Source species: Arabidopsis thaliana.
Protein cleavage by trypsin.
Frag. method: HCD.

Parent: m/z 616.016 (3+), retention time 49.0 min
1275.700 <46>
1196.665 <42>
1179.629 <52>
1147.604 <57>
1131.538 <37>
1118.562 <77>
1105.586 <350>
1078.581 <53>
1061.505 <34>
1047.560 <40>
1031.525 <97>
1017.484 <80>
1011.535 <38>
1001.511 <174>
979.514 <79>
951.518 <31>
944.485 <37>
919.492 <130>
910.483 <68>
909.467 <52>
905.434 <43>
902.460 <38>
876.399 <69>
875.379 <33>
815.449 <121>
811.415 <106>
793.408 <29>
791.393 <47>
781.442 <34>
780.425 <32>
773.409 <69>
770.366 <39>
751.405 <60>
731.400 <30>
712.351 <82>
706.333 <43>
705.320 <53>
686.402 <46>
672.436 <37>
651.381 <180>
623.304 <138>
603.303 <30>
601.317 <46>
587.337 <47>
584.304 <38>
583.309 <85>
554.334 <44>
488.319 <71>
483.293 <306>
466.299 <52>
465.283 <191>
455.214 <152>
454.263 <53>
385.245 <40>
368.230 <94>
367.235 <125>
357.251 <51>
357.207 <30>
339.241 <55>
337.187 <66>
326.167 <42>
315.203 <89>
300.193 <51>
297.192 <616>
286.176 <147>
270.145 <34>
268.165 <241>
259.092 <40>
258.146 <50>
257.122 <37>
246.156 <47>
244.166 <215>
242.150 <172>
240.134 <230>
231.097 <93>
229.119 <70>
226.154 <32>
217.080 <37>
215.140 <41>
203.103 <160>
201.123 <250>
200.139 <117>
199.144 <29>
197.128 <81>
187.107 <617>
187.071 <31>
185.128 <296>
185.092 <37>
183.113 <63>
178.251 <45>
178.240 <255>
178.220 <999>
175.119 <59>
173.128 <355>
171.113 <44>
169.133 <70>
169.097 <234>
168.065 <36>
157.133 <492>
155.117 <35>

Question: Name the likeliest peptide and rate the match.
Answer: ALTVVEKPVEEPAPAKPA (prob. 99%)

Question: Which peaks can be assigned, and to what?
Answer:
m/z 157.13: a2+
m/z 169.10: y2-H2O+
m/z 185.13: b2+
m/z 187.11: y2+
m/z 240.13: internal-APA
m/z 242.15: y5++
m/z 268.17: b3-H2O+
m/z 286.18: b3+
m/z 297.19: y3-H2O+
m/z 300.19: internal-TVV
m/z 315.20: y3+
m/z 337.19: internal-PAPA
m/z 357.25: a4+
m/z 367.24: b4-H2O+
m/z 368.23: y4-H2O+
m/z 385.25: b4+
m/z 454.26: internal-VEKP
m/z 455.21: internal-PVEE
m/z 465.28: internal-PAPAK
m/z 466.30: b5-H2O+
m/z 483.29: y5+
m/z 554.33: y6+
m/z 623.30: internal-PVEEPA
m/z 651.38: y7+
m/z 731.40: y14++
m/z 780.43: y8+
m/z 909.47: y9+
m/z 1105.59: y11+

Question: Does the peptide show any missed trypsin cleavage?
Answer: Zero.

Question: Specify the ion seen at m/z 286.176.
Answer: The peak at m/z 286.176 is the ion b3+, which here means the first 3 residues (ALT), charge 1+.

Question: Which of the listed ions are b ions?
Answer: b2, b3 and b4.